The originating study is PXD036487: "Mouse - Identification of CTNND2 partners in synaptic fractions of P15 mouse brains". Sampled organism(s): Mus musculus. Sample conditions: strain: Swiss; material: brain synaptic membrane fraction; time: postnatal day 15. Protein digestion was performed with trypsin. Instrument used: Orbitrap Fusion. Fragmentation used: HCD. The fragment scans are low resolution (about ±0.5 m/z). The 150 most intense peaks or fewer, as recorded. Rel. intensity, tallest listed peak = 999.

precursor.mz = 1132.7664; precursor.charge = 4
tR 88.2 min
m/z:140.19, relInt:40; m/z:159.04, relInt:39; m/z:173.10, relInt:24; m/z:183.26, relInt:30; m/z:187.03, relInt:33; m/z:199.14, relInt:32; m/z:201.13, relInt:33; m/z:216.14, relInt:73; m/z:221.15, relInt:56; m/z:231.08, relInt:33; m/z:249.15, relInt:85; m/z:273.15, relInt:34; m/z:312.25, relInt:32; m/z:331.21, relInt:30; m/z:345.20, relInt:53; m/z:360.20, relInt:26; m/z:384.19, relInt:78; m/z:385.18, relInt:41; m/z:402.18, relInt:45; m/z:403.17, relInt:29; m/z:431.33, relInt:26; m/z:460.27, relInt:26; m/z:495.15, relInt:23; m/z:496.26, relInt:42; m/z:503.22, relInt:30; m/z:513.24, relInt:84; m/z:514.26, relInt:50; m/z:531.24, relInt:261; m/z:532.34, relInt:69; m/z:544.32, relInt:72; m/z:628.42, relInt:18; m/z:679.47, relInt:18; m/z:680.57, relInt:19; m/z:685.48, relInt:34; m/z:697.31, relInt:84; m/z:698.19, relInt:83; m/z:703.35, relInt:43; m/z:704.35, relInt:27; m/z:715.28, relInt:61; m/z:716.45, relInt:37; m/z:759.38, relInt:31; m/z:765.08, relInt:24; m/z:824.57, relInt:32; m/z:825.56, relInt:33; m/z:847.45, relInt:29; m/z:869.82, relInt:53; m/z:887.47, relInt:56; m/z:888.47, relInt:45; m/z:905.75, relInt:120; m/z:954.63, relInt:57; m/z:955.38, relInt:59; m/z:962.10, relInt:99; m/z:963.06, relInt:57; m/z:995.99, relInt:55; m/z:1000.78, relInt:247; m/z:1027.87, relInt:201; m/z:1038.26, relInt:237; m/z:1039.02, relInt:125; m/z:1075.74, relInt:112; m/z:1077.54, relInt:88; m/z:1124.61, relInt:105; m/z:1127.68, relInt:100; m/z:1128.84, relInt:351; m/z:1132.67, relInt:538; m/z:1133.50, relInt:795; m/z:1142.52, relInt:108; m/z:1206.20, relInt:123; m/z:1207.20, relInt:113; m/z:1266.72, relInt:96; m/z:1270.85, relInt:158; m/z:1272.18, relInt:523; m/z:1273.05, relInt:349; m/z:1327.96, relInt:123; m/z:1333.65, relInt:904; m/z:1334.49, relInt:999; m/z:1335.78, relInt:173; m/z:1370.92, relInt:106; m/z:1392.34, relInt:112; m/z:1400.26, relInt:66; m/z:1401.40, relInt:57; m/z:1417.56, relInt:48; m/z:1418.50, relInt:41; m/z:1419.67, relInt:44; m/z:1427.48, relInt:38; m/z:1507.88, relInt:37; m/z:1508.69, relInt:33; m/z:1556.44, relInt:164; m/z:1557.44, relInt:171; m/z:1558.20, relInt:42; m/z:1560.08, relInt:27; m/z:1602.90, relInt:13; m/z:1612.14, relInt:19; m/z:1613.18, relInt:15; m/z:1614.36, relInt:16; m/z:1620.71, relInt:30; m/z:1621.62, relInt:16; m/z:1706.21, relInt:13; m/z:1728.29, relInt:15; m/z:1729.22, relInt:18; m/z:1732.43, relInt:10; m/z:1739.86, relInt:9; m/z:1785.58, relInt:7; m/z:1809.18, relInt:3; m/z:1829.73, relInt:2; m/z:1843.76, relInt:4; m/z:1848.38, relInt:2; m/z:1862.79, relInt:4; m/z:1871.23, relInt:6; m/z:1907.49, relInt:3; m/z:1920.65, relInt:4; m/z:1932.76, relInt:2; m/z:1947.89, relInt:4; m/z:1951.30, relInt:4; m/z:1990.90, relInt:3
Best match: ADSQEPSPFDSQQPTMLEEEEVMIAHAHPQEVYNEYVPR 99%
Precursor error: +2.1 ppm | Cleavages seen: 11 of 38 | Neutral mass: 4527.036 Da
Interpreted peaks: 159.04 = a2, 187.03 = b2, 384.19 = b4-H2O, 402.18 = b4, 503.22 = a5, 513.24 = b5-H2O, 531.24 = b5, 532.34 = b5 iso1, 697.31 = b7-H2O or y11²⁺, 715.28 = b7, 759.38 = y6-H2O, 905.75 = y15²⁺, 962.10 = y16²⁺, 1027.87 = y17²⁺, 1038.26 = y26³⁺, 1206.20 = y20²⁺, 1270.85 = y21²⁺, 1272.18 = y32³⁺, 1333.65 = y34³⁺, 1417.56 = b13, 1418.50 = b13 iso1, 1507.88 = y25²⁺, 1556.44 = y26²⁺